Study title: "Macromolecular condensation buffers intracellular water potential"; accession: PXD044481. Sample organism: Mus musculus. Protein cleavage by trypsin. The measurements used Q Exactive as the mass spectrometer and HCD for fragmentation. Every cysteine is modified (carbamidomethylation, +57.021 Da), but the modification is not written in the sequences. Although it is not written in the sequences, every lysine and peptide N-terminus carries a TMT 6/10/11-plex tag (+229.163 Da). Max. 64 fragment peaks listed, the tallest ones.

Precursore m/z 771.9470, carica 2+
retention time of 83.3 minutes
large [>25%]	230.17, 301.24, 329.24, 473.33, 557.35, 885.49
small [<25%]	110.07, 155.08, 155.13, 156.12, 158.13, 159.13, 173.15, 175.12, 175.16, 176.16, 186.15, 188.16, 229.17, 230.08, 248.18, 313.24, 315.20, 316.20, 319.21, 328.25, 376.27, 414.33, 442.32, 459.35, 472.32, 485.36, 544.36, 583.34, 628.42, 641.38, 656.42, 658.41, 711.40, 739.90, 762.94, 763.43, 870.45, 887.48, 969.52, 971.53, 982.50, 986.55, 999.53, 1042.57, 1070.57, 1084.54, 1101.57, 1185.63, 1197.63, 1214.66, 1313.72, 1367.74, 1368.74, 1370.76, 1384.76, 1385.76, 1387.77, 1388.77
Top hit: VLDVNDNAPK 0.99
Modified residues: only the fixed ones | Precursor error: -1.6 ppm | Explained intensity: 83% | Residues the ladder does not order: N5-D6
Explained peaks: 230.08 ND internal | 230.17 cleaved tag | 301.24 a1 | 329.24 b1 | 376.27 y1 | 414.33 a2 | 442.32 b2 | 473.33 y2 | 544.36 y3 | 557.35 b3 | 628.42 a4 | 641.38 y4-NH3 | 656.42 b4 | 658.41 y4 | 762.94 parent-H2O 2+ | 763.43 parent-NH3 2+ | 870.45 y6-NH3 | 885.49 b6 | 887.48 y6 | 969.52 y7-NH3 | 971.53 a7 | 982.50 b7-NH3 | 986.55 y7 | 999.53 b7 | 1042.57 a8 | 1070.57 b8 | 1084.54 y8-NH3 | 1101.57 y8 | 1197.63 y9-NH3 | 1214.66 y9